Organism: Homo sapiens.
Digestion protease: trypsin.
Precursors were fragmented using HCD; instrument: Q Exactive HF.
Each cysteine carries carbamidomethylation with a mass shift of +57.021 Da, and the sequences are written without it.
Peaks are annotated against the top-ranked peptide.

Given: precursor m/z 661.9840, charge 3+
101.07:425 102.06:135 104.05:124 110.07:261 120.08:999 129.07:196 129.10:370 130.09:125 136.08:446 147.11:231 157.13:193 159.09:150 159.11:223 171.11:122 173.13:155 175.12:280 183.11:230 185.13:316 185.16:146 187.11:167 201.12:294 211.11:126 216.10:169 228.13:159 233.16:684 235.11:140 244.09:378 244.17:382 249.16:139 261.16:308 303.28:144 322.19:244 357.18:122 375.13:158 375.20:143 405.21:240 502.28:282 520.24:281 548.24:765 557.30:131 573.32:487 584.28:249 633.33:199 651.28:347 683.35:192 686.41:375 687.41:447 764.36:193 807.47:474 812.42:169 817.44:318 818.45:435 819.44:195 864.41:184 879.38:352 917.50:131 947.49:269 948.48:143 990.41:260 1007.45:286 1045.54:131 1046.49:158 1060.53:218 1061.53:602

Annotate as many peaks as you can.
101.07 imm. Q
104.05 imm. M
129.10 y1-H2O
130.09 y1-NH3
136.08 imm. Y
147.11 y1
157.13 a2
185.13 b2
261.16 y2
357.18 int DIQ
405.21 y4
520.24 y5
651.28 y6
764.36 y7
864.41 b8
879.38 y8
990.41 y9-NH3
1007.45 y9

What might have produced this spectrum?
LAVTSYNDIQDLMDSGNK, 0.99
Likely also present: FLNEMIAPVMR (2+, m/z 660.84): y1 175.12, y4 502.28, y5 573.32, y6 686.41, y7 817.44, y9 1060.53